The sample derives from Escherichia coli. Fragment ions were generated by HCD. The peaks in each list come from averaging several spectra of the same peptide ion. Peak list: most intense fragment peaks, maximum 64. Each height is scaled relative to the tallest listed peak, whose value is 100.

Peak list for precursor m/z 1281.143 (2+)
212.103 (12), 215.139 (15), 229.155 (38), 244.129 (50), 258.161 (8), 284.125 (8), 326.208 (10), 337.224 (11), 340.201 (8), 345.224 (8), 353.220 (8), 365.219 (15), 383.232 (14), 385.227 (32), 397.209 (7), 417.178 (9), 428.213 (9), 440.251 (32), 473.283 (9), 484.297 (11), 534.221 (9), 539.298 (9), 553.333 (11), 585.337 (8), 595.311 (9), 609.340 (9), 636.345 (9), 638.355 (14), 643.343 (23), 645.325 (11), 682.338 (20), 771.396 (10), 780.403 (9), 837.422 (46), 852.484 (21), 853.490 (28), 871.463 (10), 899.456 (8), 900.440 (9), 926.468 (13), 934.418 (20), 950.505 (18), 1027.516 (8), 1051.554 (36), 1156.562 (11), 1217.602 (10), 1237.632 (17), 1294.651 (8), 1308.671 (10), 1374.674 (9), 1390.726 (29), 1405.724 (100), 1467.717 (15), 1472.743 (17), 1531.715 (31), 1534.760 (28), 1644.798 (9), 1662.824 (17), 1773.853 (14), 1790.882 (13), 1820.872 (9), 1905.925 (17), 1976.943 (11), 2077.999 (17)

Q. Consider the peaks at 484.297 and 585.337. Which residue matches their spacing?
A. Observed difference: 101.040. Matching residue: threonine (T). Residue mass: 101.048.

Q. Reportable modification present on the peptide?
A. Negative.

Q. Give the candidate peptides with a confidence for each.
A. VVWVTADQQEPAWTIGGSYQAVR 99%

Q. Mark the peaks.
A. 345.224 y3 | 473.283 y4 | 636.345 y5 | 780.403 y7 | 837.422 y8 | 950.505 y9 | 1051.554 y10 | 1237.632 y11 | 1308.671 y12 | 1405.724 y13 | 1534.760 y14 | 1662.824 y15 | 1790.882 y16 | 1905.925 y17 | 1976.943 y18 | 2077.999 y19 | 385.227 b3 | 484.297 b4 | 585.337 b5 | 771.396 b7 | 899.456 b8 | 1027.516 b9 | 1156.562 b10 | 1644.798 y15-H2O | 1773.853 y16-NH3 | 871.463 a8 | 215.139 internal TI

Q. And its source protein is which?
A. Deferrochelatase (efeB, P31545), residues 251 to 273.

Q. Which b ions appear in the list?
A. b3, b4, b5, b7, b8, b9 and b10.

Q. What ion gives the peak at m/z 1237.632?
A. The signal at m/z 1237.632 is annotated y11: the last 11 residues (WTIGGSYQAVR), charge 1+.